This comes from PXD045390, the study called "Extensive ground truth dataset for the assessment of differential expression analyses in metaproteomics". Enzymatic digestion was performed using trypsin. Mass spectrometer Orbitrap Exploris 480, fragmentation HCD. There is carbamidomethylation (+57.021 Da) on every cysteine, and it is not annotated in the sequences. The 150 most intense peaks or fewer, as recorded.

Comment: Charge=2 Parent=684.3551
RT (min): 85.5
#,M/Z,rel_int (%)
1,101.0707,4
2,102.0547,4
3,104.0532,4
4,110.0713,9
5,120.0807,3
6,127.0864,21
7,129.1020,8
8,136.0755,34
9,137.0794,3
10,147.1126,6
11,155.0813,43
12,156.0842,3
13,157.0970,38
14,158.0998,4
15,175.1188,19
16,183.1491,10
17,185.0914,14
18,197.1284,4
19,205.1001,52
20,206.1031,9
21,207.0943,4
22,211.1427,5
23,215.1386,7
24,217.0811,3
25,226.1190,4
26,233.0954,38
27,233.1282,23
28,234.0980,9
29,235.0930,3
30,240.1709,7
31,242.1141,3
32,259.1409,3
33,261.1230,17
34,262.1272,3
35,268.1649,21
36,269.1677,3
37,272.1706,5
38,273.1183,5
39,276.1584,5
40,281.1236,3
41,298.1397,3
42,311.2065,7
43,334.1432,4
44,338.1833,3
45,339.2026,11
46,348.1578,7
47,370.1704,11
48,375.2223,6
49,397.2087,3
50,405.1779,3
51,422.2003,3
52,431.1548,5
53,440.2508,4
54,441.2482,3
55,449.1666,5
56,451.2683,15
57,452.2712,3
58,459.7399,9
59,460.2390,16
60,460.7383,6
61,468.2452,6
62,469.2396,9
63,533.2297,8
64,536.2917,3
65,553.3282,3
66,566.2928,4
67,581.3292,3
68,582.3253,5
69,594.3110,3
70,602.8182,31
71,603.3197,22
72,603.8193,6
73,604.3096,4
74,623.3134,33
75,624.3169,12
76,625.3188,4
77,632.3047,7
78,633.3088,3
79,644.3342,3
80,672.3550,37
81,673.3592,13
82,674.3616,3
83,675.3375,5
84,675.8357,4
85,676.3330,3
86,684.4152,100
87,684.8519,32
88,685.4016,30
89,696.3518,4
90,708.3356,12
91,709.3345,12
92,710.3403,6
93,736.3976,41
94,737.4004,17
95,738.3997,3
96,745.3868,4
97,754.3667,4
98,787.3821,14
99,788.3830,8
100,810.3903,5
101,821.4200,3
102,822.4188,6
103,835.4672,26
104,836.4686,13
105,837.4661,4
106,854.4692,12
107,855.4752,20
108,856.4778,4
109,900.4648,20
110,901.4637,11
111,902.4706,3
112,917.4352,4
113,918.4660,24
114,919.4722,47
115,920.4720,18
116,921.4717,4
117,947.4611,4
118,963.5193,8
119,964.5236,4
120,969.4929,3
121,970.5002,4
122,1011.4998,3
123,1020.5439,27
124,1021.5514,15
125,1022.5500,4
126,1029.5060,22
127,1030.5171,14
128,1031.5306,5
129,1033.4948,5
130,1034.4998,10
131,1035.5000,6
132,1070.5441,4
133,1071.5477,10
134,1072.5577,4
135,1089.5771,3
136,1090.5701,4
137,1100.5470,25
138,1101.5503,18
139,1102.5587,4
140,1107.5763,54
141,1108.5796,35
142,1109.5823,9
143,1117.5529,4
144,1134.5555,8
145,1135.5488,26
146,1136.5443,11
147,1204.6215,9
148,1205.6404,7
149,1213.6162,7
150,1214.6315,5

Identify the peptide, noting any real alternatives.
1. YPSGQVLGDLYR [0.99]

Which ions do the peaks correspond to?
1107.5763 y10, 736.3976 y6, 1108.5796 y10 13C, 136.0755 immonium Y, 623.3134 y5, 602.8182 y11(2+), 1020.5439 y9, 835.4672 y7, 233.1282 a2, 603.3197 y11(2+) 13C, 175.1188 y1, 261.1230 b2, 737.4004 y6 13C, 1021.5514 y9 13C, 451.2683 y3, 836.4686 y7 13C, 624.3169 y5 13C, 370.1704 internal PSGQ, 1204.6215 y11, 1109.5823 y10 13C2, 469.2396 internal PSGQV, 963.5193 y8, 533.2297 b5, 632.3047 b6, 348.1578 b3, 603.8193 y11(2+) 13C2, 582.3253 internal PSGQVL, 273.1183 internal SGQ, 604.3096 a6, 1022.5500 y9 13C2, 964.5236 y8 13C, 745.3868 b7, 101.0707 immonium Q, 566.2928 y4, 625.3188 y5 13C2, 917.4352 b9, 837.4661 y7 13C2, 633.3088 b6 13C, 594.3110 y11-NH3(2+), 405.1779 b4, 242.1141 internal PSG, 262.1272 b2 13C, 137.0794 immonium Y 13C, 338.1833 y2, 452.2712 y3 13C, 1089.5771 y10-H2O, 738.3997 y6 13C2
Further peaks fit a co-eluting peptide: TMTDPLGDM[Oxidation]LTR (2+, m/z 683.82): 233.0954 b2, 334.1432 b3, 449.1666 b4, 708.3356 y6, 821.4200 y7, 918.4660 y8, 1033.4948 y9